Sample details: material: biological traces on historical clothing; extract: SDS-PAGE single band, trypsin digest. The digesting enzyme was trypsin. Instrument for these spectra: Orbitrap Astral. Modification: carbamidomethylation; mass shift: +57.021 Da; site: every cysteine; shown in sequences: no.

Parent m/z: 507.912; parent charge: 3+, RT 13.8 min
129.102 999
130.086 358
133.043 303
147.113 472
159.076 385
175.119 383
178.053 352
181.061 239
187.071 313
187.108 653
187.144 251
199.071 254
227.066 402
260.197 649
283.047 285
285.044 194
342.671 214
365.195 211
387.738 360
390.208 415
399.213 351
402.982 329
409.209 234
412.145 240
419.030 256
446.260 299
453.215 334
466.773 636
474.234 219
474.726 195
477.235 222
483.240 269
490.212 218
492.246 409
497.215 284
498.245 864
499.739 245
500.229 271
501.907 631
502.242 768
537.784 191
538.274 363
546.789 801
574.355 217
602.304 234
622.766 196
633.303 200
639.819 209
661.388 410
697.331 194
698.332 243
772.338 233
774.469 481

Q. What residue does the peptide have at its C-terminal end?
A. That is lysine (K).

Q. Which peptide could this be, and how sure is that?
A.
1) QDGECGTLSKGELK | confident, 99%

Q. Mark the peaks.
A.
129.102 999 y1-H2O
130.086 358 y1-NH3
133.043 303 C(cam) immonium
147.113 472 y1
159.076 385 internal GT
175.119 383 n/a
178.053 352 n/a
181.061 239 n/a
187.071 313 internal GE
187.108 653 n/a
187.144 251 n/a
199.071 254 n/a
227.066 402 b2-NH3
260.197 649 y2
283.047 285 n/a
285.044 194 n/a
342.671 214 n/a
365.195 211 n/a
387.738 360 y7(2+)
390.208 415 n/a
399.213 351 n/a
402.982 329 n/a
409.209 234 n/a
412.145 240 b4-H2O
419.030 256 n/a
446.260 299 y4
453.215 334 n/a
466.773 636 y9(2+)
474.234 219 n/a
474.726 195 n/a
477.235 222 n/a
483.240 269 n/a
490.212 218 n/a
492.246 409 n/a
497.215 284 n/a
498.245 864 n/a
499.739 245 n/a
500.229 271 n/a
501.907 631 precursor-H2O(3+)
502.242 768 precursor-H2O(3+)+i
537.784 191 y10-H2O(2+)
538.274 363 y10-NH3(2+)
546.789 801 y10(2+)
574.355 217 y5
602.304 234 y11-H2O(2+)
622.766 196 b12-H2O(2+)
633.303 200 n/a
639.819 209 y12(2+)
661.388 410 y6
697.331 194 y13(2+)
698.332 243 n/a
772.338 233 n/a
774.469 481 y7

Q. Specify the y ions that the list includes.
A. y1, y2, y4, y5, y6, y7, y9, y10, y12 and y13.

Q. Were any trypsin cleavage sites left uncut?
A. Missed cleavage count: 1; located after K10.

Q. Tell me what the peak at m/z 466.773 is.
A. At m/z 466.773 the ion is y9(2+), which denotes the last 9 residues (GTLSKGELK), charge 2+.